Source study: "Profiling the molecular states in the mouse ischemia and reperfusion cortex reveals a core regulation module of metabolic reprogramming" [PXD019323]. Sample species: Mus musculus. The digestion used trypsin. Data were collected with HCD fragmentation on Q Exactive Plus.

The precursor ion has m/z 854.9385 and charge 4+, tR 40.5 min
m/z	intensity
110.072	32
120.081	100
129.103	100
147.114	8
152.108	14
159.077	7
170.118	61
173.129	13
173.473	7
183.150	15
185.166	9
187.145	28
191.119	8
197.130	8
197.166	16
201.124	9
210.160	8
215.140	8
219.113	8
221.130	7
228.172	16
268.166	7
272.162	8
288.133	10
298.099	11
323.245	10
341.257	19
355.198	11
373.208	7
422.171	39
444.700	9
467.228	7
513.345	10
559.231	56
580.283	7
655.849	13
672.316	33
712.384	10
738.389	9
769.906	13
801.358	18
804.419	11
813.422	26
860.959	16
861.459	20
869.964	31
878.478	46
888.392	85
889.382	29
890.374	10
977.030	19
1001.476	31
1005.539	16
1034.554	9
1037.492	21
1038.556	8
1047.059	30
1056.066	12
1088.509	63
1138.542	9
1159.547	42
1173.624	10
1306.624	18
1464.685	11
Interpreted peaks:
147.11	y1
422.17	y3
559.23	y4
672.32	y5
801.36	y6
888.39	y7
444.70	y7^2
1001.48	y8
1088.51	y9
1159.55	y10
1306.62	y11
1464.69	y13
228.17	b2
341.26	b3
513.35	b5
1173.62	b11
655.85	b12^2
712.38	b13^2
769.91	b14^2
813.42	b15^2
869.96	b16^2
977.03	b17^2
1005.54	b18^2
1056.07	b19^2
129.10	y1-18
210.16	b2-18
323.25	b3-18
804.42	b15-18^2
860.96	b16-18^2
1047.06	b19-18^2
159.08	internal GT
173.13	internal SL-28
187.15	internal IT-28
191.12	internal AF-28
197.13	internal IT-18
201.12	internal SL
215.14	internal IT
219.11	internal AF
272.16	internal K[hydroxyisobutyryl]G
298.10	internal HC[Carbamidomethyl]
355.20	internal K[hydroxyisobutyryl]GT-18
373.21	internal K[hydroxyisobutyryl]GT
467.23	internal SELH
110.07	immonium H
120.08	immonium F
861.46	b16-18^2 13C
Proposed peptide: KVITAFNDGLNHLDSLK[hydroxyisobutyryl]GTFASLSELHC[Carbamidomethyl]DK (90%)
Mods: hydroxyisobutyrylation on K17 and carbamidomethylation on C28
Theoretical neutral mass: 3415.7082 Da
Bond coverage: 21 of 29
Neutral mass: 3415.725 Da